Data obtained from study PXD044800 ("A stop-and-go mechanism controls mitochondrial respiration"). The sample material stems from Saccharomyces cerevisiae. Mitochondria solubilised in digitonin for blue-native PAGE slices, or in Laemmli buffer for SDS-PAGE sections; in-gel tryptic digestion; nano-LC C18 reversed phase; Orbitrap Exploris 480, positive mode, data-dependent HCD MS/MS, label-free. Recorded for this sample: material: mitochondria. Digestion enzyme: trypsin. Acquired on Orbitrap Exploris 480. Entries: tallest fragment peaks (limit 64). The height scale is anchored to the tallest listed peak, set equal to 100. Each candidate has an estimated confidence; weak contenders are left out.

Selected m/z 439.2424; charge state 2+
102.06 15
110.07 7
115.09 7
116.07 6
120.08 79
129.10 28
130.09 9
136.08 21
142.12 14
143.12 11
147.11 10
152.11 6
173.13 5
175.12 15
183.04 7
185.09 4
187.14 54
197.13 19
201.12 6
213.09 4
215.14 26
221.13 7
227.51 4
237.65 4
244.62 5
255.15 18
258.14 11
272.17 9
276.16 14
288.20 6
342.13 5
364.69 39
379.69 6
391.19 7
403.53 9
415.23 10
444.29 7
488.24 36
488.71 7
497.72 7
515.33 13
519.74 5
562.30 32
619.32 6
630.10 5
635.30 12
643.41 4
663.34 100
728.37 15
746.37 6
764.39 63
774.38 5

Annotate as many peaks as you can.
663.34  y5
120.08  immonium F
764.39  y6
187.14  a2
562.30  y4
215.14  b2
197.13  b2-H2O
255.15  y2-NH3
175.12  y1
415.23  y3
272.17  y2

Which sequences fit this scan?
- ITTFE[Methyl]PR | 0.90

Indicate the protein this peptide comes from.
Small ribosomal subunit protein bS1m (MRP51, Q02950), residues 74 to 80.

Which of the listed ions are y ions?
y1, y2, y3, y4, y5 and y6.

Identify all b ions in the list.
b2.